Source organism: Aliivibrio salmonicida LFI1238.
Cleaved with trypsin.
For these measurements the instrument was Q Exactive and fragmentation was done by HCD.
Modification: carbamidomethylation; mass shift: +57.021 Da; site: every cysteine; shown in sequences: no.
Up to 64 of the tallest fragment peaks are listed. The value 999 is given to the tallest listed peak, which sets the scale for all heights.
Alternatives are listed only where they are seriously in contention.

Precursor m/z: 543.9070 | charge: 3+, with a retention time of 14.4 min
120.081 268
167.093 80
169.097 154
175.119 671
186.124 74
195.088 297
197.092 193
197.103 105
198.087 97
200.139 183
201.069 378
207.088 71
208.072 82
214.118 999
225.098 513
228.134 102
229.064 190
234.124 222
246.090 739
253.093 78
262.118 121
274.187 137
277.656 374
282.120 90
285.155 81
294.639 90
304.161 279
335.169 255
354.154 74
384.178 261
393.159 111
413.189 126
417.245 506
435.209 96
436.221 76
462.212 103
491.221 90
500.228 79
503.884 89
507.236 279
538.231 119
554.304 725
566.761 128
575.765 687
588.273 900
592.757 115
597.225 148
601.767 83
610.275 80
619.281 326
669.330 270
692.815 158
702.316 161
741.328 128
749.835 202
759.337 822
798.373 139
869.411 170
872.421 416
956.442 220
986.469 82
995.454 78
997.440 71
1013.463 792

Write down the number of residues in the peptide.
Number of residues: 14.

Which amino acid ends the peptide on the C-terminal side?
Arginine, R.

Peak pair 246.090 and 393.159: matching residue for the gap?
Taking the difference yields 147.069, in agreement with phenylalanine (F), residue mass 147.068.

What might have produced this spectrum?
MNFSHGSAEDHIER
Certainty: firm

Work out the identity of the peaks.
[(120.081, "Imm-F"), (167.093, "int HG-CO"), (175.119, "y1"), (195.088, "int HG"), (197.103, "int SH-CO"), (207.088, "int SH-H2O"), (225.098, "int SH"), (229.064, "b2-NH3"), (234.124, "int NF-CO"), (246.090, "b2"), (253.093, "int DH"), (262.118, "int NF"), (277.656, "y4 2+"), (282.120, "int SHG"), (304.161, "y2"), (335.169, "y5 2+"), (393.159, "b3"), (413.189, "y11 3+"), (417.245, "y3"), (435.209, "y7 2+"), (462.212, "y12 3+"), (500.228, "y13 3+"), (507.236, "y9 2+"), (538.231, "p-NH3 3+"), (554.304, "y4"), (566.761, "y10-H2O 2+"), (575.765, "y10 2+"), (610.275, "y11-H2O 2+"), (619.281, "y11 2+"), (669.330, "y5"), (692.815, "y12 2+"), (741.328, "y13-NH3 2+"), (749.835, "y13 2+"), (798.373, "y6"), (869.411, "y7"), (956.442, "y8"), (995.454, "y9-H2O"), (1013.463, "y9")]